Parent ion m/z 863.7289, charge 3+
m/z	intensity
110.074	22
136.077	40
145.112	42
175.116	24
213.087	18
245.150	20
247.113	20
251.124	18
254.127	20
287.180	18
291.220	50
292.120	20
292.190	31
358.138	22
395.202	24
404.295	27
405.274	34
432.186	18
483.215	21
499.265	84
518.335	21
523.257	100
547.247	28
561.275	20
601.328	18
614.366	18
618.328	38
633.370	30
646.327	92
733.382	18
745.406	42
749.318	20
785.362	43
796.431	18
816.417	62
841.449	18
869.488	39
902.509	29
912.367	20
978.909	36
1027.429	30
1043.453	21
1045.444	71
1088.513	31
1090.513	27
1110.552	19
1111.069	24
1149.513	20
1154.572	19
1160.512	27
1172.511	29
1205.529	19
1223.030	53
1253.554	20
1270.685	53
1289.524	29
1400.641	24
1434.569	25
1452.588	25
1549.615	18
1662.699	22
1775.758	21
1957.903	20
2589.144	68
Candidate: [+144.1021]-FLIDYAGGRYEDMEFDQYGR 99%
PTMs: an iTRAQ 4-plex tag on the N-terminus
Theoretical neutral mass: 2588.1764 Da
Error: -4.4 ppm
Explained intensity: 27%
Bond coverage: 10 of 19
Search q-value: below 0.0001
Observed mass: 2588.165 Da
Peaks accounted for: 175.116 y1, 395.202 y3, 523.257 y4, 785.362 y6, 1045.444 y8, 1289.524 y10, 1452.588 y11, 978.909 y16 2+, 1149.513 y19 2+, 633.370 b4, 796.431 b5, 1027.429 y8-H2O, 1434.569 y11-H2O, 1775.758 y15-H2O, 136.077 imm(Y)

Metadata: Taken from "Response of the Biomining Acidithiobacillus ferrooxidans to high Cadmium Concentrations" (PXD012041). The sample originates from Acidithiobacillus ferrooxidans ATCC 53993. The study asks how the biomining acidophile Acidithiobacillus ferrooxidans ATCC 53993 copes with high cadmium concentrations. Cells grown without cadmium, cells adapted to 100 mM CdSO4 and cells given a 60 min shock in 75 mM CdSO4 were compared by iTRAQ 4-plex quantitative proteomics. The three labelled samples were pooled into one mix, which was injected three times as technical replicates. The peptides result from digestion with trypsin. Instrument = TripleTOF 5600.